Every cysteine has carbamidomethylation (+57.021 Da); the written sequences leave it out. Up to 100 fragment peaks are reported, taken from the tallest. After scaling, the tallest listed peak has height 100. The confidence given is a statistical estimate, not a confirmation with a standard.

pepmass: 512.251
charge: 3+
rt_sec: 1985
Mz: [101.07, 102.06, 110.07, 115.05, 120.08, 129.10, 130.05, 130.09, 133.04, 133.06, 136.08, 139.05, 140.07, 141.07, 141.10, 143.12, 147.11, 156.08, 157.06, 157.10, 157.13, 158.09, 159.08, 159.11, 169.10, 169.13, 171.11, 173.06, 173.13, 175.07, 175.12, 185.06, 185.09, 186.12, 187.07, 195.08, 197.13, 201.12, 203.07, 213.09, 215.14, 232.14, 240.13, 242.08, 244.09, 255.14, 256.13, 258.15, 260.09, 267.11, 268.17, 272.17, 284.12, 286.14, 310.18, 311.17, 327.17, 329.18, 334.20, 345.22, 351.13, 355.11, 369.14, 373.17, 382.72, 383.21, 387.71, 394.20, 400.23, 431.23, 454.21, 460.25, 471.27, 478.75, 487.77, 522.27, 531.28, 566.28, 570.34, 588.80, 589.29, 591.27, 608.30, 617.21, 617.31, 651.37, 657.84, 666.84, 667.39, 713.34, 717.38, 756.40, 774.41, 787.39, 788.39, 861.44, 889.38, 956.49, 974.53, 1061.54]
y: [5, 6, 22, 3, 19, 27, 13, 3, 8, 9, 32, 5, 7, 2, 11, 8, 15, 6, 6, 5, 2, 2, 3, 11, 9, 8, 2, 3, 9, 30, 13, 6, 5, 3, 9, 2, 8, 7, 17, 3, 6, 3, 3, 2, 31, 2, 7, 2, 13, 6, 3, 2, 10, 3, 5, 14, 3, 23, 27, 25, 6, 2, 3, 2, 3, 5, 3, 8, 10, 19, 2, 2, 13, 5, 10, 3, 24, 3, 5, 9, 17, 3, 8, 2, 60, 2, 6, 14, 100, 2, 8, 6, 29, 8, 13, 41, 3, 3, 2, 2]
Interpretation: DSVGDSLSGKEDLGR
Est. probability: 0.99
Close rivals: nothing close
Elemental formula: C61H103N19O27
Share of listed intensity explained: 39%
Organism: Homo sapiens
Observed mass: 1533.731 Da
Order taken from the database: D1-S2
Peak identities: {"175.12": "y1", "232.14": "y2", "345.22": "y3", "460.25": "y4", "589.29": "y5", "717.38": "y6", "774.41": "y7", "387.71": "y7^2", "861.44": "y8", "431.23": "y8^2", "974.53": "y9", "487.77": "y9^2", "531.28": "y10^2", "588.80": "y11^2", "617.31": "y12^2", "666.84": "y13^2", "203.07": "b2", "158.09": "y1-NH3", "286.14": "y5-H2O^2", "756.40": "y7-H2O", "522.27": "y10-H2O^2", "608.30": "y12-H2O^2", "657.84": "y13-H2O^2", "185.06": "b2-H2O", "284.12": "b3-H2O", "175.07": "a2", "240.13": "internal-LSG-H2O", "242.08": "internal-GDS-H2O", "258.15": "internal-LSG", "260.09": "internal-GDS", "373.17": "internal-KED", "102.06": "imm. E"}
Likely interfering peptide: ADGLPVAPQR (2+), giving b2 187.07, b3 244.09, y3 400.23, y4 471.27, y5 570.34, y6 667.39

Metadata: Species: Homo sapiens. Enzyme: trypsin. For these measurements the instrument was Q Exactive and fragmentation was done by HCD.